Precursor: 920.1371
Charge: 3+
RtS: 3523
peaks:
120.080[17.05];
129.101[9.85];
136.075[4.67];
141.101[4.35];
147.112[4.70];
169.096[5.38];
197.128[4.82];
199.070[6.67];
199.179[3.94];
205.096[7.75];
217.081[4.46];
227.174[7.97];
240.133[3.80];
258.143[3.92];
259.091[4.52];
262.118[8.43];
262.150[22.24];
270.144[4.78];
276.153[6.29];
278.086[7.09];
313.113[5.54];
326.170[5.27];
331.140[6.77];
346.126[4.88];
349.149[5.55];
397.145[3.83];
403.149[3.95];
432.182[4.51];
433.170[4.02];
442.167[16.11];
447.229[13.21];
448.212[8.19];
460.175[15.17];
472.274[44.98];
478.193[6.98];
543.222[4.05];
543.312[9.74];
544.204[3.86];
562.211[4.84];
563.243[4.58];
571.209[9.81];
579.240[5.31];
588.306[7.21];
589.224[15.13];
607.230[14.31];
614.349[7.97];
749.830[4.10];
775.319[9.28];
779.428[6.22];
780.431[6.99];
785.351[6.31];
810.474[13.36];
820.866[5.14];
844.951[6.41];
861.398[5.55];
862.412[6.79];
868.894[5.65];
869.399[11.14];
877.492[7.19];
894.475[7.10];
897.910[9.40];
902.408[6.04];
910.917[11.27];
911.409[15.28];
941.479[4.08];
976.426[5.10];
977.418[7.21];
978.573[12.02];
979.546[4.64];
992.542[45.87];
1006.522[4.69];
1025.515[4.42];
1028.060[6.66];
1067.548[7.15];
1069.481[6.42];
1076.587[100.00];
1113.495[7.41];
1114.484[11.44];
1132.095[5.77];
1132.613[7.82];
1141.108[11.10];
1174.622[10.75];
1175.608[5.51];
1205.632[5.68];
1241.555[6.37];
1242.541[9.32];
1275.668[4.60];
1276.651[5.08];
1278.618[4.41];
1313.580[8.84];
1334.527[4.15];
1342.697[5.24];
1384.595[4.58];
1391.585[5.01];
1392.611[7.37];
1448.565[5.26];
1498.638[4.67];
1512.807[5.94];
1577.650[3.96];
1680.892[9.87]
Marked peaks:
120.080	imm F
129.101	y1-H2O
141.101	internal PA-CO
147.112	y1
169.096	internal PA
197.128	internal PV
199.070	internal SE-H2O
205.096	b2
217.081	internal SE
240.133	internal AAP
258.143	y2-H2O
259.091	internal EE
262.118	b3
276.153	y2
326.170	internal PVE
331.140	b4-H2O
349.149	b4
460.175	b5-H2O
472.274	y4
478.193	b5
543.312	y5
579.240	a6
589.224	b6-H2O
607.230	b6
614.349	y6
775.319	b8
780.431	y15²⁺
810.474	y8
844.951	y16²⁺
894.475	y17²⁺
978.573	y10
992.542	y19²⁺
1028.060	y20²⁺
1076.587	y21²⁺
1132.095	y22-H2O²⁺
1132.613	y22-NH3²⁺
1141.108	y22²⁺
1205.632	y23²⁺
Putative IDs:
  FGGSEEPAPVVEQRPAEPAPVAAPVEK 99%
Modified residues: none | Matched intensity: 52% | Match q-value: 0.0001 | Protein's organism: Vibrio cholerae | Stretches of unproven order: F1-G2, P9-V10, Q13-E17, P18-A19, P20-V21, P24-V25

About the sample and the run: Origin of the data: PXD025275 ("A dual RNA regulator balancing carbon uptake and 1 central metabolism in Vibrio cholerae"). Organism of origin: Vibrio cholerae O1 biovar El Tor str. N16961. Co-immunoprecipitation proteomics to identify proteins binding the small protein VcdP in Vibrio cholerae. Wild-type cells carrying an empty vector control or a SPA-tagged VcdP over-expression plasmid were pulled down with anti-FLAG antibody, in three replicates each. Experimental condition: material: cell lysate immunoprecipitate; genotype: wild type with SPA-tagged vcdP over-expression plasmid; treatment: anti-FLAG pull-down; medium: LB; time: mid-log phase. Digested with trypsin. Run on Q Exactive Plus, fragmented with HCD.